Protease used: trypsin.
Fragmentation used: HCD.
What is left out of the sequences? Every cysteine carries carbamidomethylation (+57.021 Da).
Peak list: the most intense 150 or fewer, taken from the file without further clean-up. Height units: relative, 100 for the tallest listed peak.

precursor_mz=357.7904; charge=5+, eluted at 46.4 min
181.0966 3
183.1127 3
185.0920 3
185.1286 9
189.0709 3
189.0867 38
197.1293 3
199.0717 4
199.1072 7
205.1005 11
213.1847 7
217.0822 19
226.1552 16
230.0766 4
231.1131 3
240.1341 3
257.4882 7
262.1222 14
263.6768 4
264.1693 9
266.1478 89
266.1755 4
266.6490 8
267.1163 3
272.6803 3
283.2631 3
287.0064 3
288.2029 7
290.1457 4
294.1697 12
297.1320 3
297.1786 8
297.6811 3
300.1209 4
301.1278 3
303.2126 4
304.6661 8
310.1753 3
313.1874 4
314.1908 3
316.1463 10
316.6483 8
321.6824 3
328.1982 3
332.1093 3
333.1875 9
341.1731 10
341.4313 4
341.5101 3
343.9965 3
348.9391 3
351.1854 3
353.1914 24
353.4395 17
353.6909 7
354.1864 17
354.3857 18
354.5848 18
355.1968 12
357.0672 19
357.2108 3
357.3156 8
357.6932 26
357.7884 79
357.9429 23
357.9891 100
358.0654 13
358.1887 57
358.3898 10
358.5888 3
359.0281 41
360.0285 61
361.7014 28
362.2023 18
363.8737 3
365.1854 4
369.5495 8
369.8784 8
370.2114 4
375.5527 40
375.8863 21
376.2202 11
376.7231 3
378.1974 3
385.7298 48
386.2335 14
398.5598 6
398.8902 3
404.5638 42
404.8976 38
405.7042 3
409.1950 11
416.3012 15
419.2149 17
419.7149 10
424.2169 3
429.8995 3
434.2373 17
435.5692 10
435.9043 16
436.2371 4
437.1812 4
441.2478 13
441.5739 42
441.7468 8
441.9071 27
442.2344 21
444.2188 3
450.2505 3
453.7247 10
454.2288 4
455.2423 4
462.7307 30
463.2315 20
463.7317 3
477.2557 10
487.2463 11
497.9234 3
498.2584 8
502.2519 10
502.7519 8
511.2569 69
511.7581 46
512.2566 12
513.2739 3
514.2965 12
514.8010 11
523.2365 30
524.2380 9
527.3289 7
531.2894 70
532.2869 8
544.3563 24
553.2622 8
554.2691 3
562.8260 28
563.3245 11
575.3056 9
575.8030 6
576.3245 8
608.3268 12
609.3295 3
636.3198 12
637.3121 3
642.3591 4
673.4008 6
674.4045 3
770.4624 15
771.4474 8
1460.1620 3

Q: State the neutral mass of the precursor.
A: First m/z − 1.00728, then × 5: 1783.916 Da.

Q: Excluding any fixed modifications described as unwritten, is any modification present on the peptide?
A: No, there is none to report.

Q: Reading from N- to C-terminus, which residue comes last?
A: It is arginine (R).

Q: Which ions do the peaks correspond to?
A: y4 2+ (297.1786); y5 2+ (361.7014); y6 2+ (419.2149); y7 2+ (462.7307); y8 2+ (511.2569); y8 3+ (341.1731); y9 2+ (575.3056); y12 3+ (497.9234); b2 (294.1697); b3 (409.1950); b3 2+ (205.1005); b4 (523.2365); b4 2+ (262.1222); b5 (636.3198); y3-NH3 (477.2557); y4-NH3 (576.3245); y5-NH3 2+ (353.1914); y7-H2O 2+ (453.7247); y8-H2O 2+ (502.2519); b11-H2O 2+ (637.3121); a2 (266.1755); a5 (608.3268); precursor-H2O 5+ (354.1864); precursor-NH3 5+ (354.3857); precursor 5+ (357.7884); PSD internal (300.1209); KPS internal (313.1874); SDE internal (332.1093); y4 2+ M+1 (297.6811); y8 3+ M+1 (341.5101); y5-NH3 2+ M+1 (353.6909); precursor-NH3 5+ M+1 (354.5848); precursor 5+ M+1 (357.9891); precursor 5+ M+2 (358.1887); precursor 5+ M+3 (358.3898); y5 2+ M+1 (362.2023); y6 2+ M+1 (419.7149); y7-H2O 2+ M+1 (454.2288); y7 2+ M+1 (463.2315); y7 2+ M+2 (463.7317); y8-H2O 2+ M+1 (502.7519); y8 2+ M+1 (511.7581); y8 2+ M+2 (512.2566); b4 M+1 (524.2380); y9 2+ M+1 (575.8030); a5 M+1 (609.3295)

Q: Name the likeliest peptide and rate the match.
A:
1. RHDNIKPSDEVYRR | very high, 99%